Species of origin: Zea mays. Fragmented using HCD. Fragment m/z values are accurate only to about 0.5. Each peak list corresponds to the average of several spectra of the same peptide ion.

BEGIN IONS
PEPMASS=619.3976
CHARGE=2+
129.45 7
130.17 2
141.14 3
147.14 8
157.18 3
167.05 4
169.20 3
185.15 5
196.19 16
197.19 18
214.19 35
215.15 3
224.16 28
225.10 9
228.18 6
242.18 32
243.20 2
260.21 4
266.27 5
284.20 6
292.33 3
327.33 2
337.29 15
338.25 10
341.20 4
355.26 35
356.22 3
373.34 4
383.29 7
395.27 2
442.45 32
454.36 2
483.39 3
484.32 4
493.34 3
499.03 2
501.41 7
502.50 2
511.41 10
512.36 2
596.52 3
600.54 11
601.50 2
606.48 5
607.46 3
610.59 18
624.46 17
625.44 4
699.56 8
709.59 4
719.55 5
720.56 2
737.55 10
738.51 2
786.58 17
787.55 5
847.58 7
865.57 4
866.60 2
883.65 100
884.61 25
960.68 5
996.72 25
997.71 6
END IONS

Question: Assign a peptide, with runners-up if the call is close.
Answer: QLLPSVVQLLK [0.99]

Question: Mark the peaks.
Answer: y1-NH3 (130.17) | y1 (147.14) | a2 (214.19) | b2-H2O (224.16) | b2 (242.18) | y2 (260.21) | a3 (327.33) | b3-H2O (337.29) | b3 (355.26) | b3 M+1 (356.22) | y3 (373.34) | y8 2+ (442.45) | y4-H2O (483.39) | y4-NH3 (484.32) | y9 2+ (499.03) | y4 (501.41) | y4 M+1 (502.50) | a5 (511.41) | y5 (600.54) | y5 M+1 (601.50) | parent-H2O 2+ (610.59) | y6 (699.56) | b7-H2O (719.55) | b7 (737.55) | b7 M+1 (738.51) | y7 (786.58) | y7 M+1 (787.55) | b8-H2O (847.58) | y8 (883.65) | y8 M+1 (884.61) | b9-H2O (960.68) | y9 (996.72) | y9 M+1 (997.71)

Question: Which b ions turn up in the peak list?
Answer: b2, b3 and b7.

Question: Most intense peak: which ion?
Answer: m/z 883.65 corresponds to y8, i.e. the last 8 residues (PSVVQLLK), charge 1+.